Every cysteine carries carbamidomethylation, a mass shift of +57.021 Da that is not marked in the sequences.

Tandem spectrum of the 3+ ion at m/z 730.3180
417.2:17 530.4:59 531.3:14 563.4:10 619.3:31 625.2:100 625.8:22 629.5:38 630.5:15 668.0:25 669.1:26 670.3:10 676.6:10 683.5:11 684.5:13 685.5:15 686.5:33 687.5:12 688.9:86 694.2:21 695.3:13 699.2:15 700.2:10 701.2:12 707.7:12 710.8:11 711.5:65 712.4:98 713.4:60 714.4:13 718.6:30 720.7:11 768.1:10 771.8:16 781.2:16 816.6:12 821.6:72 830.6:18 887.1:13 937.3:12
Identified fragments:
- y(3) +QNR, 417.2
- y(4) +I, 530.4
- y(5) +V, 629.5
- b(5), 669.1
- b(13)++, 781.2
- b(14)++ +V, 830.6
- b(15)++ +I, 887.1
- b(14)-H2O++, 821.6
- y(4) 13C, 531.3
- y(5) 13C, 630.5
Candidate: VYCDMNTENGGW[+31.9898]TVIQNR
Match confidence: 20%
Runners-up: VYCDM[+31.9898]NTENGGWTVIQNR [15%]; other [65%]
Neutral mass: 2187.932 Da

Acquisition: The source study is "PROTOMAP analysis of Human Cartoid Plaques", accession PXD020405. The sample comes from Homo sapiens. enzyme=trypsin. The technique used to fragment the peptides was CID. Fragments were measured at unit resolution, so match them within 0.5 m/z.